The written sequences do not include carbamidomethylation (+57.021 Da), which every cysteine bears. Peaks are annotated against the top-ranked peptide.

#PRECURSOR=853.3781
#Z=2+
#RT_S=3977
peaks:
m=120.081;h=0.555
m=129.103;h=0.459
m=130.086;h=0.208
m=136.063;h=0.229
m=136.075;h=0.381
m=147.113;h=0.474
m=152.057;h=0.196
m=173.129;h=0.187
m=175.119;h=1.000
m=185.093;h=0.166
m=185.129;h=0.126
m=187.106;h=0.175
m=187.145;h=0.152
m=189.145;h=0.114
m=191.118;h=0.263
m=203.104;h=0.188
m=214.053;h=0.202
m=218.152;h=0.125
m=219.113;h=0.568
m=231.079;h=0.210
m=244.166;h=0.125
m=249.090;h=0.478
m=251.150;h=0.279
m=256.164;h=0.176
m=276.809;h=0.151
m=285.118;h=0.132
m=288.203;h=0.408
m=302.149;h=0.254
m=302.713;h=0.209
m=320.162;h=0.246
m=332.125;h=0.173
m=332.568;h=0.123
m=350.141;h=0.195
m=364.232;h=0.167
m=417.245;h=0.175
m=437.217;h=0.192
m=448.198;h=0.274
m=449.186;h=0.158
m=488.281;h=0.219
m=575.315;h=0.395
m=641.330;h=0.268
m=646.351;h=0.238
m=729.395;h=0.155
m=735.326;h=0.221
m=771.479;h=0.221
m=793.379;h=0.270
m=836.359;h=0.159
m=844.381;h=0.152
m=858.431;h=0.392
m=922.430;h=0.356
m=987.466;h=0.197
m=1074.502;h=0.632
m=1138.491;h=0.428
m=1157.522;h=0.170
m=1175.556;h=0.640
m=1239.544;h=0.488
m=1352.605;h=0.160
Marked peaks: 120.081 = imm F; 175.119 = y1; 191.118 = a2; 219.113 = b2; 231.079 = int(TM(+15.99)-H2O); 249.090 = int(TM(+15.99)); 288.203 = y2; 302.149 = b3-H2O; 320.162 = b3; 417.245 = y3; 449.186 = b4-H2O; 488.281 = y4; 575.315 = y5; 646.351 = y6; 735.326 = y13-H2O²⁺; 793.379 = y7; 844.381 = parent-H2O²⁺; 858.431 = y8-CH4SO; 922.430 = y8; 1074.502 = y10-CH4SO; 1138.491 = y10; 1175.556 = y11-CH4SO; 1239.544 = y11
Possible peptides:
1. FATM(+15.99)TSEEM(+15.99)ASAEIR, probability 99%
Calculated monoisotopic mass: 1704.7335 Da
Explained intensity: 56%
Backbone bonds with an ion: 12 of 14
Protein: Putative transcription elongation factor S-II (T24H10.1, P52652)
Residues: 227-241
Species: Caenorhabditis elegans
Neutral mass: 1704.742 Da
Order not shown by the fragments: F1-A2, S6-E7

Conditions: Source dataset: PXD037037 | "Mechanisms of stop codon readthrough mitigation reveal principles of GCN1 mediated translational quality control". The study covers Caenorhabditis elegans and Homo sapiens. Cleaved with trypsin. The spectra come from Q Exactive HF, and fragmentation was by HCD.